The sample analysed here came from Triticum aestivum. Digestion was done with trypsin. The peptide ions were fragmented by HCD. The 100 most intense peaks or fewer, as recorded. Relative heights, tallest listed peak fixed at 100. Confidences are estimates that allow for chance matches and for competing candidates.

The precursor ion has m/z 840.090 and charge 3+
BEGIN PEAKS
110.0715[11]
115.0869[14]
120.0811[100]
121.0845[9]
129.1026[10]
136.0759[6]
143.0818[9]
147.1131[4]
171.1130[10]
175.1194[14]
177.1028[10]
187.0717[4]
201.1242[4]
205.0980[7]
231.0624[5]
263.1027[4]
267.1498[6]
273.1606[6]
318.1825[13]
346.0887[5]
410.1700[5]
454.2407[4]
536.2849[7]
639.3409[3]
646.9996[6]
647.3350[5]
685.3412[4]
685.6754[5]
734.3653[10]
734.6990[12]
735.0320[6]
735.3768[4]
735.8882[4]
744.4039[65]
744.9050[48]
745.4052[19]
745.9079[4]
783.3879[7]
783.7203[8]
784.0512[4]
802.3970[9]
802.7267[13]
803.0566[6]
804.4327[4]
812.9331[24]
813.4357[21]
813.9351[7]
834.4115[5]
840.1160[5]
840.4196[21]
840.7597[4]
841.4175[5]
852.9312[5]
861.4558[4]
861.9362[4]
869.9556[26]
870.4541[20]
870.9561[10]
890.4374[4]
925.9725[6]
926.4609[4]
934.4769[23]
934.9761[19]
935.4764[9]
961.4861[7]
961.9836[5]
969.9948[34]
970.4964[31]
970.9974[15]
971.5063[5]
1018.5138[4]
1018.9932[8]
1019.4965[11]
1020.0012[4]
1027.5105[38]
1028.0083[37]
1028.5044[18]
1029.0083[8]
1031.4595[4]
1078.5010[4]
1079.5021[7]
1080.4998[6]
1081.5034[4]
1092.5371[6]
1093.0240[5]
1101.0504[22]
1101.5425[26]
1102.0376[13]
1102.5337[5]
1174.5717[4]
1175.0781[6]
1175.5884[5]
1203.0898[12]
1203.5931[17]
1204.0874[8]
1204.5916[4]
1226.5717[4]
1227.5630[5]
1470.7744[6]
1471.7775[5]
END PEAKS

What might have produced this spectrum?
IGFFDAENHPLLQETNRPTYR
Estimated confidence: 99%
Other candidates: n/a

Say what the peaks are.
immonium F = 120.0811 | y12++ = 744.4039 | y12++ isotope = 744.9050 | y17++ = 1027.5105 | y17++ isotope = 1028.0083 | y16++ = 969.9948 | y16++ isotope = 970.4964 | y14++ = 869.9556 | y18++ isotope = 1101.5425 | y13++ = 812.9331 | y15++ = 934.4769 | y18++ = 1101.0504 | y13++ isotope = 813.4357 | y14++ isotope = 870.4541 | y12++ 2nd isotope = 745.4052 | y15++ isotope = 934.9761 | y17++ 2nd isotope = 1028.5044 | y20++ isotope = 1203.5931 | y16++ 2nd isotope = 970.9974 | y1+ = 175.1194 | y20+++ isotope = 802.7267 | y18++ 2nd isotope = 1102.0376 | b3+ = 318.1825 | y20++ = 1203.0898 | y18+++ isotope = 734.6990 | immonium H = 110.0715 | y8-NH3+ = 1019.4965 | y18+++ = 734.3653 | int. GF-CO = 177.1028 | y14++ 2nd isotope = 870.9561 | b2+ = 171.1130 | y15++ 2nd isotope = 935.4764 | y20+++ = 802.3970 | immonium F isotope = 121.0845 | y20++ 2nd isotope = 1204.0874 | y17-NH3++ = 1018.9932 | y17++ 3rd isotope = 1029.0083 | y19+++ isotope = 783.7203 | y4+ = 536.2849 | y19+++ = 783.3879 | y13++ 2nd isotope = 813.9351 | int. GF = 205.0980 | y16-NH3++ = 961.4861 | y20+++ 2nd isotope = 803.0566 | y19++ isotope = 1175.0781 | y12-NH3+ = 1470.7744 | y18+++ 2nd isotope = 735.0320 | immonium Y = 136.0759 | y18-NH3++ = 1092.5371 | y15-NH3++ = 925.9725 | y18++ 3rd isotope = 1102.5337 | y16-NH3++ isotope = 961.9836 | int. FFD = 410.1700 | y16++ 3rd isotope = 971.5063 | y19++ 2nd isotope = 1175.5884 | prec-NH3+++ = 834.4115 | y12-NH3+ isotope = 1471.7775 | y20++ 3rd isotope = 1204.5916 | int. FD = 263.1027 | y19+++ 2nd isotope = 784.0512 | y7++ = 454.2407 | y12++ 3rd isotope = 745.9079 | y19++ = 1174.5717 | int. DA = 187.0717 | y12-NH3++ = 735.8882 | b9+ = 1031.4595 | y8-H2O+ = 1018.5138 | y10++ = 639.3409